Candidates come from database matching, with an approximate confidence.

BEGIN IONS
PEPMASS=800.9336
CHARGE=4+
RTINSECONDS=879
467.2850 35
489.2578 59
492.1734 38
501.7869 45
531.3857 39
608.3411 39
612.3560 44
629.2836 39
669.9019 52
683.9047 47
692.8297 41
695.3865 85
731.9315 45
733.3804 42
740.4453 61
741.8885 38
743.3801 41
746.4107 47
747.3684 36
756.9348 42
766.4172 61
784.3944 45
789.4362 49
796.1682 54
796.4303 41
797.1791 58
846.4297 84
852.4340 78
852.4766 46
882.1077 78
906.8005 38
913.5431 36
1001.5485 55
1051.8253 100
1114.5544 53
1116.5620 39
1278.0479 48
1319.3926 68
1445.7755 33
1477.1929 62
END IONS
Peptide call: (tmtpro)-K(tmtpro)QAADMILLDDNFASIVTGVEEGR, probability 60%
Peak identities:
629.2836,y6-17
683.9047,b7^2
731.9315,b8-17^2
740.4453,b8^2
747.3684,y7
796.4303,parent-18^4
846.4297,y8

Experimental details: This sample is of Homo sapiens origin. Conditions of this sample: run type: fraction series; material: spinal cord tissue; extract: high-pH reversed-phase peptide fraction; fraction: 86. Digested with trypsin. The fragmentation method was HCD, and the measurements were made on Orbitrap Astral.